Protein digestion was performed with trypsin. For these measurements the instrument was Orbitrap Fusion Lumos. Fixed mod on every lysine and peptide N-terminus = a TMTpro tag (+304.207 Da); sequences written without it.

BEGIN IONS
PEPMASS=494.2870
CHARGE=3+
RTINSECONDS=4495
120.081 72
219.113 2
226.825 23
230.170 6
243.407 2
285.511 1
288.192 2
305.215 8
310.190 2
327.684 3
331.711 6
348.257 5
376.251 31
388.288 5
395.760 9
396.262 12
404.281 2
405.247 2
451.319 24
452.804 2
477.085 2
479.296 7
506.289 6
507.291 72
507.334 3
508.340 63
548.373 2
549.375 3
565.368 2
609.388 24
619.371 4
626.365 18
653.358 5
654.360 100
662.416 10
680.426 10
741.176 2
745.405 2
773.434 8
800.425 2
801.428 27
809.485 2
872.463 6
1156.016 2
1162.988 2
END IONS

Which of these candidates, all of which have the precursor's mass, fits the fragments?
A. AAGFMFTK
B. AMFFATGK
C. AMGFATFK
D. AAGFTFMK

B, sequence AMFFATGK. Matching b and y ions: 2 for A, 9 for B, 3 for C and 2 for D.

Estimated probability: 99%
Peak annotations:
654.360 → b(3)
507.291 → b(2)
120.081 → imm F
508.340 → y(2)
376.251 → b(1)
801.428 → b(4)
451.319 → y(1)
609.388 → y(3)
626.365 → a(3)
662.416 → y(4)-H2O
680.426 → y(4)
305.215 → intact tag
773.434 → a(4)
479.296 → a(2)
872.463 → b(5)
331.711 → y(4)-H2O++
348.257 → a(1)
809.485 → y(5)-H2O
219.113 → internal FA
405.247 → y(5)-H2O++